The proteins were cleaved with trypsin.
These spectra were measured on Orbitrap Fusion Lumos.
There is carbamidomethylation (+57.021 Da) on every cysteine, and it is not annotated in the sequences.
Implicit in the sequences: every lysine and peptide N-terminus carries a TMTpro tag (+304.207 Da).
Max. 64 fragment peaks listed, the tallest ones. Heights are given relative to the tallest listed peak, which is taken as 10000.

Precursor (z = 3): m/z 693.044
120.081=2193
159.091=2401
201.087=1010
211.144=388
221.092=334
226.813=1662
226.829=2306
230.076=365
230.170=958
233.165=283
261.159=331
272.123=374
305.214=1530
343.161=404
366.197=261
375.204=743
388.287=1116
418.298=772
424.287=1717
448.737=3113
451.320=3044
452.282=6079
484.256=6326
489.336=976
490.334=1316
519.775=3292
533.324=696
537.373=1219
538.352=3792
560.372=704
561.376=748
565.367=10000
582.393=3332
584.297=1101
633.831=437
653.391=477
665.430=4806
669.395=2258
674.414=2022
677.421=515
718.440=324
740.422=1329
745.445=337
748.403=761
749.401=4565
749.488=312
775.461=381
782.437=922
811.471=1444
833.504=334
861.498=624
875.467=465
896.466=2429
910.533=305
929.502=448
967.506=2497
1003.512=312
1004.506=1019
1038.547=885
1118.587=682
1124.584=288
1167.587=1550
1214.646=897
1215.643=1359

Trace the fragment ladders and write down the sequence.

Converting the precursor at m/z 693.044 (3+) to neutral mass gives 2076.110 Da.

y series, C-terminal residue first, counted from water plus a proton (19.018):
y1 451.320: +432.302 = K(+304.21)
y2 538.352: +87.032 = S
y3 669.395: +131.043 = M
y4 740.422: +71.027 = A
y5 811.471: +71.049 = A
y6 910.533: +99.062 = V
Taking the last y ion from MH+ leaves 1166.58 = a gap, left open

b series from the N-terminal end, starting value H+ (1.007):
b2 533.324: +532.317 = a gap that could be D + L/I, or E + V, or M + P, after taking off the terminal +304.21
b4 749.401: +216.077 = a gap that could be D + T, or E + S
b5 896.466: +147.065 = F
b6 967.506: +71.040 = A
b7 1038.547: +71.041 = A
b8 1167.587: +129.040 = E

What the steps support is {532.317}{216.077}FAAEVAAMSK; they leave the rest open.

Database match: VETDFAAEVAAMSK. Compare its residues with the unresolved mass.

The gap of 532.317 is [+304.2071]-VE, calculated 532.318.
The gap of 216.077 is TD, calculated 216.075.
The whole peptide comes to 2076.106 Da, against 2076.110 measured.

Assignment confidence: 0.99
Fragment matches: [(749.401, "b(4)"), (538.352, "y(2)"), (451.320, "y(1)"), (967.506, "b(6)"), (896.466, "b(5)"), (669.395, "y(3)"), (120.081, "imm. F"), (1167.587, "b(8)"), (305.214, "tag ion"), (811.471, "y(5)"), (740.422, "y(4)"), (1038.547, "b(7)"), (533.324, "b(2)"), (272.123, "AAE internal"), (910.533, "y(6)")]